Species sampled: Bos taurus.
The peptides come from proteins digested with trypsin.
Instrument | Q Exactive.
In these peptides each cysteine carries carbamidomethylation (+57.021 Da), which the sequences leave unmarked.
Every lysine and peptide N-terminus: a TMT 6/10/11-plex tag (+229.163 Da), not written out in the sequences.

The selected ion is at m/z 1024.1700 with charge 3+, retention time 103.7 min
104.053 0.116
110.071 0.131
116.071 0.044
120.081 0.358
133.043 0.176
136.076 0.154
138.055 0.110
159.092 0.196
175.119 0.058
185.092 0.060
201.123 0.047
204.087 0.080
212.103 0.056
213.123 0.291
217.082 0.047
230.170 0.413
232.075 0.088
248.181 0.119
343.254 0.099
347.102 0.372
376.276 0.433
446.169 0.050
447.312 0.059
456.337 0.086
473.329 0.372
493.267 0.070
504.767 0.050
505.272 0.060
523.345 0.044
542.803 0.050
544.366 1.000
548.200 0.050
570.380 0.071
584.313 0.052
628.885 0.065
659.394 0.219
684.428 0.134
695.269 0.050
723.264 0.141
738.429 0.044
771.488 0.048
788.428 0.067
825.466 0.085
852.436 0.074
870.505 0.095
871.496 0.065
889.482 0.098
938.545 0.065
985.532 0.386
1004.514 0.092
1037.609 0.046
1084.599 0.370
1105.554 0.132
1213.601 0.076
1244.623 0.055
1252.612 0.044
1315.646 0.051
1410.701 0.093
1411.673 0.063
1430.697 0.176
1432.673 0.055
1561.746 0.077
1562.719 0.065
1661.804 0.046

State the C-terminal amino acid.
Lysine, K.

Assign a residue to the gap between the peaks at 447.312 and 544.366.
A gap of 97.054 fits proline (P), residue mass 97.053.

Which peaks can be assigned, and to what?
  544.366 y3
  376.276 y1
  230.170 tag ion
  985.532 b6
  347.102 CAD internal
  1084.599 b7
  120.081 F immonium
  659.394 y4
  159.092 W immonium
  1430.697 b10
  133.043 C(cam) immonium
  684.428 b4
  1105.554 y8
  104.053 M immonium
  343.254 b1
  889.482 y6
  870.505 b5
  1410.701 y11
  1004.514 y7
  232.075 CA internal
  456.337 b2
  1561.746 b11
  570.380 b3
  788.428 y5
  447.312 y2
  1244.623 b8
  1315.646 b9
  446.169 DVCA internal
  217.082 TD internal
  1252.612 y9

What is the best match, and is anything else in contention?
LLNNWDVCADMVGTFTDTEDPAK, 0.99

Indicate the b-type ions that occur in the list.
b1, b2, b3, b4, b5, b6, b7, b8, b9, b10 and b11.

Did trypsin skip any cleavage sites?
Count: 0.